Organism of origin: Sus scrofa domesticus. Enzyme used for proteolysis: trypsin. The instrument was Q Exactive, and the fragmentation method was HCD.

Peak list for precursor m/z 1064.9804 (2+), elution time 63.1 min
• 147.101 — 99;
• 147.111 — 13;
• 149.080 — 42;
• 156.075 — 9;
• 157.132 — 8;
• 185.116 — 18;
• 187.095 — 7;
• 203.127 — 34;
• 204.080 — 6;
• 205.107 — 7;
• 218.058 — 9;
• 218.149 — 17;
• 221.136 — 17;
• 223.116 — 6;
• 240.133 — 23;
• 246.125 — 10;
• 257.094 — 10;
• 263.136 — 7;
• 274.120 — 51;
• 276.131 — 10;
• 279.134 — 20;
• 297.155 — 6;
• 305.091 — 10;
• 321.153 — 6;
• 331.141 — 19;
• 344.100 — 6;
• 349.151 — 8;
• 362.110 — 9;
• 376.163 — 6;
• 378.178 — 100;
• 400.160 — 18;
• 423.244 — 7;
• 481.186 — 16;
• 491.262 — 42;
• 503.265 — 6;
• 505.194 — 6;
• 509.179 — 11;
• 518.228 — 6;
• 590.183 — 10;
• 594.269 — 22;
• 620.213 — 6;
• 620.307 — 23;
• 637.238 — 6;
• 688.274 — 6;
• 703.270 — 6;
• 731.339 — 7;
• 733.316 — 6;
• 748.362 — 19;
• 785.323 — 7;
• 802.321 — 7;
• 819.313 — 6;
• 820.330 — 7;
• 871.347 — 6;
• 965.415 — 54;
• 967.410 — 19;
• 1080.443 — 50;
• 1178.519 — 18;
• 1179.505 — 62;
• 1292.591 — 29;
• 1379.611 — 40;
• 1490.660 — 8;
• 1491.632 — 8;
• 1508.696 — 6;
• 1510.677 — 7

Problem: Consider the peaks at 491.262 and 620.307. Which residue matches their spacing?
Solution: The gap is 129.045, which matches glutamate (E), residue mass 129.043.

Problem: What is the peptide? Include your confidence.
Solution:
1) LC[Carbamidomethyl]GSGFQSIVN[Deamidated]GC[Carbamidomethyl]QEIC[Carbamidomethyl]AK: 0.99

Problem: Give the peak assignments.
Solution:
* 147.111 = y1
* 218.058 = int. C[Carbamidomethyl]G
* 218.149 = y2
* 246.125 = a2
* 274.120 = b2
* 276.131 = int. FQ
* 305.091 = int. C[Carbamidomethyl]GS
* 331.141 = b3
* 349.151 = int. GSGF
* 362.110 = int. C[Carbamidomethyl]GSG
* 378.178 = y3
* 400.160 = b4-H2O
* 491.262 = y4
* 620.307 = y5
* 731.339 = y6-NH3
* 748.362 = y6
* 820.330 = b8-NH3
* 965.415 = y8
* 1080.443 = y9
* 1179.505 = y10
* 1292.591 = y11
* 1379.611 = y12
* 1490.660 = y13-NH3
* 1491.632 = b14-H2O